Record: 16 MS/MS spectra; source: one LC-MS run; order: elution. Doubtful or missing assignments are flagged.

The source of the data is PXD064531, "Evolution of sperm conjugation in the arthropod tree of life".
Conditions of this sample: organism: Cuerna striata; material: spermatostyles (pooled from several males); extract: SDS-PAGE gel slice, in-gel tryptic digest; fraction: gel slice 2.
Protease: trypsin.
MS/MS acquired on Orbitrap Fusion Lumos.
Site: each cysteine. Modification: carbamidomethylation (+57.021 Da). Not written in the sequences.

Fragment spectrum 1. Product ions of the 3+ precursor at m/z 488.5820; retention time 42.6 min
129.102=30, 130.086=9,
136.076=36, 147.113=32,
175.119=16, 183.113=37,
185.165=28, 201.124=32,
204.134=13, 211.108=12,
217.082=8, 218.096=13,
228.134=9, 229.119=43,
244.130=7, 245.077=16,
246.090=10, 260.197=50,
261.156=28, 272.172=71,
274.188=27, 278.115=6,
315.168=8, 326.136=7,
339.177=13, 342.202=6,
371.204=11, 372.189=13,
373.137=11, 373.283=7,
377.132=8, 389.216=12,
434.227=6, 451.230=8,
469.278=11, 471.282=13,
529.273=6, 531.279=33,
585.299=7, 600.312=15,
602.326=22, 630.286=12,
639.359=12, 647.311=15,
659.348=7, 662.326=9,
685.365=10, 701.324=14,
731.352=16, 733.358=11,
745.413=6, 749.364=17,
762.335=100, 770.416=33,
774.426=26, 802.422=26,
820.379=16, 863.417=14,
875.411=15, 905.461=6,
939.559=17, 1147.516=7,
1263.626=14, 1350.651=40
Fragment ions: y1 at 147.113 | y2 at 204.134 | y4 at 434.227 | y5 at 531.279 | y6 at 662.326 | y11 at 1263.626 | y12 at 1350.651 | b2 at 201.124 | b3 at 315.168 | b6 at 639.359 | b7 at 802.422 | y1-H2O at 129.102 | y1-NH3 at 130.086 | b2-H2O at 183.113 | a7 at 774.426 | Imm-Y at 136.076
Interpretation: LSNRPAYMPTEGK
Probability correct: 99%
PTMs: none | Matched intensity: 30%

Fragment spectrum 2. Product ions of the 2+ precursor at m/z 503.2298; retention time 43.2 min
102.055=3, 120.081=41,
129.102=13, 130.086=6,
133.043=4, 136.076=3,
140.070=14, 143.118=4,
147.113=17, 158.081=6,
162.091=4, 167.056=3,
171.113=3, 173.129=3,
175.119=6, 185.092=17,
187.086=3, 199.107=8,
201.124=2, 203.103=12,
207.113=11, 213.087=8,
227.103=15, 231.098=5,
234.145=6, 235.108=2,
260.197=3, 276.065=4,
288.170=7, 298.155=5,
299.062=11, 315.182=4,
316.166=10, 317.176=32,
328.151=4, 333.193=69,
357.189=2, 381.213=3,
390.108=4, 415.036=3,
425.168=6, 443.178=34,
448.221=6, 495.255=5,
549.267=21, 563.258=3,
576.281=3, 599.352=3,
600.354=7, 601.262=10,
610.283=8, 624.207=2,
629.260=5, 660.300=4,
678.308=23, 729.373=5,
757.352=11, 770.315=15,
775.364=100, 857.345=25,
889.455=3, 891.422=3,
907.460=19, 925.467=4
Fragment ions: y1 at 147.113 | y2 at 333.193 | y3 at 448.221 | y4 at 549.267 | y5 at 678.308 | y6 at 775.364 | b2 at 231.098 | b3 at 328.151 | y1-H2O at 129.102 | y1-NH3 at 130.086 | y2-H2O at 315.182 | y2-NH3 at 316.166 | y5-H2O at 660.300 | y6-H2O at 757.352 | b2-H2O at 213.087 | a1 at 102.055 | a2 at 203.103 | int(TP-CO) at 171.113 | int(TP) at 199.107 | int(PE) at 227.103 | int(PETD) at 443.178 | int(PETDW) at 629.260
Interpretation: ETPETDWK
Probability correct: 99%
PTMs: none | Matched intensity: 54%
Likely also present: FSCDNFSK, charge 2, m/z 502.71; its peaks: y2 at 234.145 | b2 at 235.108 | y3 at 381.213 | y4 at 495.255 | y5 at 610.283 | b5 at 624.207 | y6 at 770.315 | y7 at 857.345

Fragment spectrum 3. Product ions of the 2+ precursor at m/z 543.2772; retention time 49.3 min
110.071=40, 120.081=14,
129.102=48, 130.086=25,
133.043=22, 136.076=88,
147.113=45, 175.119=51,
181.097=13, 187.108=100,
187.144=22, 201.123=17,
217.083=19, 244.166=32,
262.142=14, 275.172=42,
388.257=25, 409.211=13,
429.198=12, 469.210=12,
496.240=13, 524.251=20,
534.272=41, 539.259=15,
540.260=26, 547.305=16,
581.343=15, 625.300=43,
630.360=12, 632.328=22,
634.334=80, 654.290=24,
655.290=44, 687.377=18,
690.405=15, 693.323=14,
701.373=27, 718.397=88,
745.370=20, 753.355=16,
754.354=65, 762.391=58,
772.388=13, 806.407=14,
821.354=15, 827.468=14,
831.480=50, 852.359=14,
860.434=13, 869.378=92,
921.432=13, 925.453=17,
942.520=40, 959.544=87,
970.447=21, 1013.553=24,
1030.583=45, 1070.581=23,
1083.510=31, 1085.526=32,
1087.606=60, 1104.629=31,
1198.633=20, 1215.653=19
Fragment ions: y1 at 147.113 | y2 at 262.142 | y5 at 632.328 | y7 at 860.434 | y1-H2O at 129.102 | y1-NH3 at 130.086 | b6-H2O at 693.323 | b7-H2O at 806.407 | b8-H2O at 921.432 | p-H2O^2 at 534.272
Interpretation: QPDIEQIDK
Probability correct: 90%
PTMs: none | Matched intensity: 12%

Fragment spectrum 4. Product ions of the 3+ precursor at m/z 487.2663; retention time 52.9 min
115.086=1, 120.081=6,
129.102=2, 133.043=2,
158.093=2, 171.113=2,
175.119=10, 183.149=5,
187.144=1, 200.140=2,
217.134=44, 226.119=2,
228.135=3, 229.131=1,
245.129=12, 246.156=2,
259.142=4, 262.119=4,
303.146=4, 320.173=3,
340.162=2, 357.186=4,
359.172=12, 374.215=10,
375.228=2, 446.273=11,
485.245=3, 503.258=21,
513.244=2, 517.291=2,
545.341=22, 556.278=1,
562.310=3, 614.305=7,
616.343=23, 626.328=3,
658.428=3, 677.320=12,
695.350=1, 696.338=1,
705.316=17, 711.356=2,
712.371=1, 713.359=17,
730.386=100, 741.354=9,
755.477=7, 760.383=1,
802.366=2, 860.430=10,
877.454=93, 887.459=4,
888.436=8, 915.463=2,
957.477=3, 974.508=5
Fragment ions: y1 at 175.119 | y4 at 446.273 | y5 at 545.341 | y6 at 658.428 | y7 at 755.477 | b2 at 320.173 | b5 at 705.316 | b6 at 802.366 | y1-NH3 at 158.093 | y2-NH3 at 259.142 | b2-NH3 at 303.146 | a5 at 677.320 | Imm-C(cam) at 133.043
Interpretation: YRPQCPIVAVTR
Probability correct: 99%
PTMs: only the fixed ones | Matched intensity: 18%

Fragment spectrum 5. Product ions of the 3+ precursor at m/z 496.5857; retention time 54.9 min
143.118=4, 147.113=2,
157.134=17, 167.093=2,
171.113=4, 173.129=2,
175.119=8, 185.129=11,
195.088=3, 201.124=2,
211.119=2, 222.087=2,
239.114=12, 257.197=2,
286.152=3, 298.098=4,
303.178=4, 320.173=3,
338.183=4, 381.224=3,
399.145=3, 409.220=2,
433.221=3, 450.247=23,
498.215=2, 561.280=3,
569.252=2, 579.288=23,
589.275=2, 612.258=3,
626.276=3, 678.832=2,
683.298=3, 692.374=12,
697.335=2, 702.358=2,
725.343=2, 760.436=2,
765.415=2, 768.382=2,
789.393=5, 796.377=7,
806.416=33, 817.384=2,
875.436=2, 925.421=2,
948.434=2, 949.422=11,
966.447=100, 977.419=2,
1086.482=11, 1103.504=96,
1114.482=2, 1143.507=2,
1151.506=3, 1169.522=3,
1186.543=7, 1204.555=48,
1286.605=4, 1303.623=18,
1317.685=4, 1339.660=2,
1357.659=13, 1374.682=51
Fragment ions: y1 at 175.119 | y2 at 303.178 | y3 at 450.247 | y4 at 579.288 | y5 at 692.374 | y6 at 806.416 | y7 at 966.447 | y8 at 1103.504 | y9 at 1204.555 | y10 at 1303.623 | b2 at 185.129 | b7 at 796.377 | y2-NH3 at 286.152 | y3-NH3 at 433.221 | y4-H2O at 561.280 | y6-NH3 at 789.393 | y7-H2O at 948.434 | y7-NH3 at 949.422 | y8-NH3 at 1086.482 | y9-H2O at 1186.543 | y10-NH3 at 1286.605 | y11-H2O^2 at 678.832 | a2 at 157.134 | a7 at 768.382 | int(AV-CO) at 143.118 | int(AV) at 171.113 | int(VT-CO) at 173.129 | int(VT) at 201.124 | int(TH-CO) at 211.119 | int(TH) at 239.114 | int(HC) at 298.098 | int(VTH-H2O) at 320.173 | int(VTH) at 338.183 | int(THC) at 399.145 | int(AVTH) at 409.220 | int(VTHC) at 498.215
Interpretation: LAVTHCNLEFQR
Probability correct: 99%
PTMs: only the fixed ones | Matched intensity: 80%

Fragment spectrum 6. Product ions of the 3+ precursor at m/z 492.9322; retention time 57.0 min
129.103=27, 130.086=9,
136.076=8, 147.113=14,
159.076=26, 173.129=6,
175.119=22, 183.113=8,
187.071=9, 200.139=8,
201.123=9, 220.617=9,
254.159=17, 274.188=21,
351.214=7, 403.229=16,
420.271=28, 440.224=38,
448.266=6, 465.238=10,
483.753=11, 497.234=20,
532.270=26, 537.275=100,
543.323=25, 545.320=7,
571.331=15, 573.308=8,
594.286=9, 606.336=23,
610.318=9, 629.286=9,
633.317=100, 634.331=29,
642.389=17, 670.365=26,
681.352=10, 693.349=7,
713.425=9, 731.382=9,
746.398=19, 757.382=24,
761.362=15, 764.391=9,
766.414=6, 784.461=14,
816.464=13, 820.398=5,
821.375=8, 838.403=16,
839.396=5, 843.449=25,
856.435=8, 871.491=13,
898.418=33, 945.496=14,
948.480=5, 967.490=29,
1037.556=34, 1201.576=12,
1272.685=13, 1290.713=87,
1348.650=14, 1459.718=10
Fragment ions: y1 at 175.119 | y2 at 274.188 | y3 at 403.229 | y4 at 532.270 | y5 at 633.317 | y6 at 746.398 | y7 at 843.449 | y9 at 1037.556 | y11 at 1290.713 | b2 at 187.071 | b4 at 440.224 | b4^2 at 220.617 | b5 at 537.275 | b6 at 634.331 | b7 at 731.382 | y11-H2O at 1272.685 | a2 at 159.076 | a6 at 606.336 | int(PR) at 254.159 | int(PRP) at 351.214 | int(PRPP) at 448.266 | int(PRPPP) at 545.320
Interpretation: DAPRPPPITEEVR
Probability correct: 99%
PTMs: none | Matched intensity: 54%

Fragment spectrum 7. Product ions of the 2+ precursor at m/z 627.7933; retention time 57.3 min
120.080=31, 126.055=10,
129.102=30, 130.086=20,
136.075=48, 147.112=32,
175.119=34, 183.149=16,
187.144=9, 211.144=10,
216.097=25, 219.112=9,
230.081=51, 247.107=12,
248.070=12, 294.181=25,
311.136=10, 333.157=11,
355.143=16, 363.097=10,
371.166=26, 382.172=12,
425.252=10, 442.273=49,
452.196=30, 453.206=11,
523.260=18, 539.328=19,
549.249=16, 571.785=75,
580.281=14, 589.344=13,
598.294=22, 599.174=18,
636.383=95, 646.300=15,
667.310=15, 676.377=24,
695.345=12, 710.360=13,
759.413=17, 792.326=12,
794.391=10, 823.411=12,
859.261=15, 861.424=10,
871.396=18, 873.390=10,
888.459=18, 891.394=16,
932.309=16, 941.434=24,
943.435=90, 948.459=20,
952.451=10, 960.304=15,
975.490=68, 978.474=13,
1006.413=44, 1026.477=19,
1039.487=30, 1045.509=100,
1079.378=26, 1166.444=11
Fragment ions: y1 at 175.119 | y4 at 442.273 | y5 at 589.344 | y6 at 676.377 | y7 at 823.411 | y8 at 952.451 | y9 at 1039.487 | b2 at 216.097 | y4-NH3 at 425.252 | y7-CH4SO at 759.413 | y8-CH4SO at 888.459 | y9-CH4SO at 975.490 | Imm-F at 120.080
Interpretation: SQSEM(+15.99)SFPGLR
Probability correct: 99%
PTMs: oxidation on M5 | Matched intensity: 22%

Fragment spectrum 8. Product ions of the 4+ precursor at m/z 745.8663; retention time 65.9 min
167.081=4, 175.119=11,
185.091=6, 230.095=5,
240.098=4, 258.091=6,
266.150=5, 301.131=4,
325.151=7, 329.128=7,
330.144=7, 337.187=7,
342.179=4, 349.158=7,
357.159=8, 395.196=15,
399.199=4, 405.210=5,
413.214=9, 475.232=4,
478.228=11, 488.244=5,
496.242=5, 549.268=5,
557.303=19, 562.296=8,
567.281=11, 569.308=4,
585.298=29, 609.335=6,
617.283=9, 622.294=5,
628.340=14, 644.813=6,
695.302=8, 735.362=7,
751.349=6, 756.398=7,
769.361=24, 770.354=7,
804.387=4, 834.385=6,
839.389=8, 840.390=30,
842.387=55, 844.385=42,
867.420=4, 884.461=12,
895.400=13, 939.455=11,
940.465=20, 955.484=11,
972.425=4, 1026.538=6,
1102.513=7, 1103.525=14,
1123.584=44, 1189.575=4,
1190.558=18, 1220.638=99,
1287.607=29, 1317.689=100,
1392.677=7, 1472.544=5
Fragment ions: y1 at 175.119 | y5 at 557.303 | y6 at 628.340 | y7 at 756.398 | y8 at 884.461 | y10 at 1026.538 | y11 at 1123.584 | y11^2 at 562.296 | y12 at 1220.638 | y13 at 1317.689 | b4 at 342.179 | b5 at 413.214 | b7 at 609.335 | b8 at 769.361 | b4-NH3 at 325.151 | b8-H2O at 751.349 | int(CP-CO) at 230.095 | int(CP) at 258.091 | int(PPA) at 266.150 | int(PAC) at 329.128 | int(PPAA) at 337.187 | int(PVC) at 357.159 | int(AAQQ) at 399.199 | int(PPAET) at 496.242 | int(PPAETA) at 567.281
Interpretation: QAAAAPVCPPAETAPACPPPAAQQAPVGER
Probability correct: 90%
PTMs: only the fixed ones | Matched intensity: 49%

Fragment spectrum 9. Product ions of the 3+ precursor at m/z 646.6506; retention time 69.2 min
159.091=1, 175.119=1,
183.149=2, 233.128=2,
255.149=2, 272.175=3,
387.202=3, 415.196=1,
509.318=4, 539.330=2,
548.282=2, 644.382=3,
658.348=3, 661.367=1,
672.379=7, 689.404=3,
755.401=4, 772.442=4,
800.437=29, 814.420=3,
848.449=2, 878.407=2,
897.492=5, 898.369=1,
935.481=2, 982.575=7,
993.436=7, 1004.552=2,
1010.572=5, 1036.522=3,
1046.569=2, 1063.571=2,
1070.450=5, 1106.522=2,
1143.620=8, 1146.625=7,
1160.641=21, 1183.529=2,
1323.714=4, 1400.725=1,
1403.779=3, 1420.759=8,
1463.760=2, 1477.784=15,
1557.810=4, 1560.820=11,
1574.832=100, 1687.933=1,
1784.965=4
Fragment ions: y1 at 175.119 | y6 at 658.348 | y7 at 755.401 | b9 at 1070.450 | b10 at 1183.529 | Imm-W at 159.091
Interpretation: (-17.03)-QTWSSRPEDLPPSPTTR
Probability correct: 90%
PTMs: cyclisation to pyroglutamate on the N-terminus | Matched intensity: 5%

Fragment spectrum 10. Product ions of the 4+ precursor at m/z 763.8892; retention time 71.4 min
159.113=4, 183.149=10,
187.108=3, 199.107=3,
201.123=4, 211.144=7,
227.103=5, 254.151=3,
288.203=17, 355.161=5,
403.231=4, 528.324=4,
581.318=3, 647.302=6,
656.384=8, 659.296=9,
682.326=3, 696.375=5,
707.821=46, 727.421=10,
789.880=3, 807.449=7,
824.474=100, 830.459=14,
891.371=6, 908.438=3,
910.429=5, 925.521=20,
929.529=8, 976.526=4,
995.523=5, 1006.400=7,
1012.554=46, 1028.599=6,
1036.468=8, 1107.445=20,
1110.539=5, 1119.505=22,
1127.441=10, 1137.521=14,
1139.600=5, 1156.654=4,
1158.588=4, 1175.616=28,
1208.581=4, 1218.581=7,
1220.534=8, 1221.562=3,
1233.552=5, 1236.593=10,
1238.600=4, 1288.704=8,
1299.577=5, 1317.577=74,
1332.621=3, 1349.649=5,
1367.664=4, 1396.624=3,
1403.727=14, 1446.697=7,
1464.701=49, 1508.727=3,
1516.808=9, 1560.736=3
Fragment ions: y4 at 528.324 | y5 at 656.384 | y6 at 727.421 | y7 at 824.474 | y8 at 925.521 | y9 at 1012.554 | y10 at 1175.616 | y11 at 1288.704 | y12 at 1403.727 | y13 at 1516.808 | b2 at 187.108 | y7-NH3 at 807.449 | y9-NH3 at 995.523 | y10-NH3 at 1158.588 | a2 at 159.113 | int(PEQ) at 355.161 | int(PAQQR) at 581.318
Interpretation: VSNPEQSLSHEQTVLDLYSTPAQQRPK
Probability correct: 90%
PTMs: none | Matched intensity: 38%
Likely also present: LPPLTDEDEDDLR, charge 2, m/z 764.36; its peaks: b2 at 211.144 | y2 at 288.203 | y3 at 403.231 | y5 at 647.302 | y7 at 891.371 | y8 at 1006.400 | y9 at 1107.445 | y10 at 1220.534 | y11 at 1317.577

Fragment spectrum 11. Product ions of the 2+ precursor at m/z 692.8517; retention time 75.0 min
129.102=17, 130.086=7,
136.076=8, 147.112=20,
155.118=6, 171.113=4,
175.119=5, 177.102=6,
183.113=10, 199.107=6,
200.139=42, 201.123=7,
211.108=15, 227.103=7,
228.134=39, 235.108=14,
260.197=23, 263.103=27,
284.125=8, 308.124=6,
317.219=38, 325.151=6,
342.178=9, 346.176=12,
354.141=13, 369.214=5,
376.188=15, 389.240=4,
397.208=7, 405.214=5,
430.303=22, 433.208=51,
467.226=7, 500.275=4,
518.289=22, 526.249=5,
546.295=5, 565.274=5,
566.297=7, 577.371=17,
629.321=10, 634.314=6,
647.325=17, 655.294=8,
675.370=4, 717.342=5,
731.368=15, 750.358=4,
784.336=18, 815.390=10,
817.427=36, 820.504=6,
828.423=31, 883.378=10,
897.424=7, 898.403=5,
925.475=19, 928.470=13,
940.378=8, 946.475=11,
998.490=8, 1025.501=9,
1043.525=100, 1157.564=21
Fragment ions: y1 at 147.112 | y2 at 260.197 | y3 at 389.240 | y4 at 518.289 | y5 at 647.325 | y7 at 817.427 | y8 at 946.475 | y9 at 1043.525 | y10 at 1157.564 | b2 at 228.134 | b3 at 342.178 | y1-H2O at 129.102 | y1-NH3 at 130.086 | y4-H2O at 500.275 | y5-H2O at 629.321 | y8-H2O at 928.470 | y9-H2O at 1025.501 | b2-NH3 at 211.108 | b3-NH3 at 325.151 | a2 at 200.139 | int(GI) at 171.113 | int(PE-CO) at 199.107 | int(PE) at 227.103 | int(PEG) at 284.125 | int(PEGI) at 397.208 | int(PEGIE) at 526.249 | int(PEGIEE) at 655.294
Interpretation: NLNPEGIEEELK
Probability correct: 99%
PTMs: none | Matched intensity: 51%

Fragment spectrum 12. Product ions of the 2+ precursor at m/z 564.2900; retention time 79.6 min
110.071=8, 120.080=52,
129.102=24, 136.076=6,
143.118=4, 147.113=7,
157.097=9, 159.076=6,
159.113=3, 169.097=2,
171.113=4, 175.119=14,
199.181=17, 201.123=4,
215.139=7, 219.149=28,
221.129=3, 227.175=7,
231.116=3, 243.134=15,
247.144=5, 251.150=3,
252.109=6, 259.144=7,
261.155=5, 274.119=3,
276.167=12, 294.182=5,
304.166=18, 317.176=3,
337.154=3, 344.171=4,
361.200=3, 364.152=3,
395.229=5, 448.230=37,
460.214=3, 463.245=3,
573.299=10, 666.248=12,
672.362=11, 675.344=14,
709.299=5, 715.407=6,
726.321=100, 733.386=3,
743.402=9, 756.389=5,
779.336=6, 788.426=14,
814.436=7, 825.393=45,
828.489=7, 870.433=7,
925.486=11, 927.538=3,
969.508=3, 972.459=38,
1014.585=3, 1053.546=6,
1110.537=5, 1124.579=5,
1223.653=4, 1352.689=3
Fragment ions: y1 at 147.113 | y6 at 756.389 | y7 at 870.433 | y8 at 969.508 | b2 at 159.076 | y1-H2O at 129.102 | Imm-F at 120.080
Interpretation: SAVNFTDFVK
Probability correct: 90%
PTMs: none | Matched intensity: 15%
Likely also present: GVFVYDSWR, charge 2, m/z 564.78; its peaks: b2 at 157.097 | y1 at 175.119 | b3 at 304.166 | y2 at 361.200 | y3 at 448.230 | y5 at 726.321 | y6 at 825.393 | y7 at 972.459

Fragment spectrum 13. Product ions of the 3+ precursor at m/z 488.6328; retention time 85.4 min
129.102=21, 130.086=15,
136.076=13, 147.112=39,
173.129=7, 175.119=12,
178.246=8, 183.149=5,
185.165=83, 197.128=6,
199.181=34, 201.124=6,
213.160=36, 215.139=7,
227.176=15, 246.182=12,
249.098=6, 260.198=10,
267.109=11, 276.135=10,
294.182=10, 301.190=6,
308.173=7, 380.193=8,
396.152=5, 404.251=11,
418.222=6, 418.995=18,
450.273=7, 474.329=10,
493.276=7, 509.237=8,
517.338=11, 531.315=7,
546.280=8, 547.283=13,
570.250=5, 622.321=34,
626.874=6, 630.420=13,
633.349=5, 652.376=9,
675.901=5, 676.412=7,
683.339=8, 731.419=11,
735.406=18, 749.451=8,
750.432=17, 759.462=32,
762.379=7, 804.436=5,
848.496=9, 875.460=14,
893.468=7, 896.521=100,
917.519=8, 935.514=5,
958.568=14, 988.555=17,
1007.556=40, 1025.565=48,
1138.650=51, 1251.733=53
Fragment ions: y1 at 147.112 | y2 at 246.182 | y4 at 404.251 | y5 at 517.338 | y6 at 630.420 | y7 at 759.462 | y8 at 896.521 | y9 at 1025.565 | y10 at 1138.650 | y11 at 1251.733 | y12^2 at 675.901 | b2 at 213.160 | y1-H2O at 129.102 | y1-NH3 at 130.086 | y9-H2O at 1007.556 | a2 at 185.165 | int(LS-CO) at 173.129 | int(IL-CO) at 199.181 | int(LS) at 201.124 | int(IL) at 227.176 | int(EH-H2O) at 249.098 | int(EH) at 267.109 | int(LEH) at 380.193 | int(EHE) at 396.152 | int(ILEH) at 493.276 | int(LEHE) at 509.237
Interpretation: LVILEHEILSAVK
Probability correct: 99%
PTMs: none | Matched intensity: 64%

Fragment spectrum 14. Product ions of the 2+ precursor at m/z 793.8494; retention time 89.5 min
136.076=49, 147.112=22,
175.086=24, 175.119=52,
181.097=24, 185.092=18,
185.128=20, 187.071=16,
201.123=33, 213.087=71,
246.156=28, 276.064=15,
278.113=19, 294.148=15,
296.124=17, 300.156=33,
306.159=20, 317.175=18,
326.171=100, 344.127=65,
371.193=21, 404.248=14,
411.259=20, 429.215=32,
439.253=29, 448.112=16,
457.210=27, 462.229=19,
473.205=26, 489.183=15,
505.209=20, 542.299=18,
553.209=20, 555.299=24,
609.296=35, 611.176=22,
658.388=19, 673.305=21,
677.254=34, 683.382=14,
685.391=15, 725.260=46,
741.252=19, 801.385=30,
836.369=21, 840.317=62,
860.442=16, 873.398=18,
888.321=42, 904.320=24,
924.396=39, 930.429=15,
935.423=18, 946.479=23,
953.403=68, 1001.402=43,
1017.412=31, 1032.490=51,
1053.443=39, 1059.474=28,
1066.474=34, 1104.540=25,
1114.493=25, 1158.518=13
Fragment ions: y1 at 147.112 | y4 at 553.209 | y6 at 725.260 | y7 at 888.321 | y8 at 1001.402 | y9 at 1114.493 | b4 at 473.205 | b2-CH4SO at 181.097 | b3-CH4SO at 296.124 | Imm-Y at 136.076
Interpretation: M(+15.99)PDLILYGDCDMK
Probability correct: 80%
Alternatives: MPDLILYGDCDM(+15.99)K (confidence 10%)

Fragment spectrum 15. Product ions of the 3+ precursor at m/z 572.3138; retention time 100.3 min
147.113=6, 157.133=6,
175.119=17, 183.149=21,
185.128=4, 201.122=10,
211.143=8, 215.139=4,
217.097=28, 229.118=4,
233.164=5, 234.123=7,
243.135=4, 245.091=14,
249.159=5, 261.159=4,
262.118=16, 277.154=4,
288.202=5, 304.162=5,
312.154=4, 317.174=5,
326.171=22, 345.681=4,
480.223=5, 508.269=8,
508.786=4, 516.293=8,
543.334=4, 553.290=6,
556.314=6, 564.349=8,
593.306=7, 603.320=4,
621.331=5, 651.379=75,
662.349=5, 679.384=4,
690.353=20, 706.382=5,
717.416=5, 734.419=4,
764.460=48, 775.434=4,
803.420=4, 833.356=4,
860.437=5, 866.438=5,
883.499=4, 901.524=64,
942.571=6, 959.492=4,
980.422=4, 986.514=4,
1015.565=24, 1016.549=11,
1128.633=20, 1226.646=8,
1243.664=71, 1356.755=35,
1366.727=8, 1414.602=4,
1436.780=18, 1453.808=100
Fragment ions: y1 at 175.119 | y2 at 288.202 | y4 at 564.349 | y5 at 651.379 | y6 at 764.460 | y7 at 901.524 | y8 at 1015.565 | y9 at 1128.633 | y10 at 1243.664 | y11 at 1356.755 | y12 at 1453.808 | b2 at 262.118 | y7-H2O at 883.499 | y9-NH3^2 at 556.314 | y10-NH3 at 1226.646 | y12-NH3 at 1436.780 | y13-H2O^2 at 775.434 | b2-NH3 at 245.091 | a2 at 234.123 | int(PL-CO) at 183.149 | int(IS) at 201.122 | int(PL) at 211.143 | int(LD) at 229.118 | int(LY-CO) at 249.159 | int(LY) at 277.154 | int(PLD) at 326.171 | int(PLDLNH) at 690.353
Interpretation: FNPLDLNHISLYIR
Probability correct: 99%
PTMs: none | Matched intensity: 75%

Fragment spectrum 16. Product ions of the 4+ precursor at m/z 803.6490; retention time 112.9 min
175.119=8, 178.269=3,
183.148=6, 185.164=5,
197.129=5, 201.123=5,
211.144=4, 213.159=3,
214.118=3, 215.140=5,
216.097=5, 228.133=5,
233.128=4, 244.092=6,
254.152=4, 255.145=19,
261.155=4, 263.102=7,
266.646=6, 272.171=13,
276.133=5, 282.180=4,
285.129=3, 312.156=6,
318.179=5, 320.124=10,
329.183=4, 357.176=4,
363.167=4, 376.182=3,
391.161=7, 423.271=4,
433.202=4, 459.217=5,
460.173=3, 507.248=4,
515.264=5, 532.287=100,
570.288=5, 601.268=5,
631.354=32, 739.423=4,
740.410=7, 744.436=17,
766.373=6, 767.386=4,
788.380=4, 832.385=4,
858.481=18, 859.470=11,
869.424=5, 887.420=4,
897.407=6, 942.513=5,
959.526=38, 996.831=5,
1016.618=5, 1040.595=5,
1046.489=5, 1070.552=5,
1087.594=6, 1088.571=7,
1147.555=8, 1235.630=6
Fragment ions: y2 at 261.155 | y3 at 318.179 | y4 at 433.202 | y7 at 766.373 | y8 at 897.407 | y10 at 1147.555 | b8 at 887.420 | b17^2 at 869.424
Interpretation: VGLTYEHSPAEGQPIASIVDHIMGYIDGNK
Probability correct: 90%
PTMs: none | Matched intensity: 8%
Likely also present: FDGALNVDLTEFQTNLVPYPR, charge 3, m/z 803.74; its peaks: y1 at 175.119 | b2 at 263.102 | y2 at 272.171 | b3 at 320.124 | b4 at 391.161 | y4 at 532.287 | y5 at 631.354 | y6 at 744.436 | b8 at 832.385 | y7 at 858.481 | y8 at 959.526 | y9 at 1087.594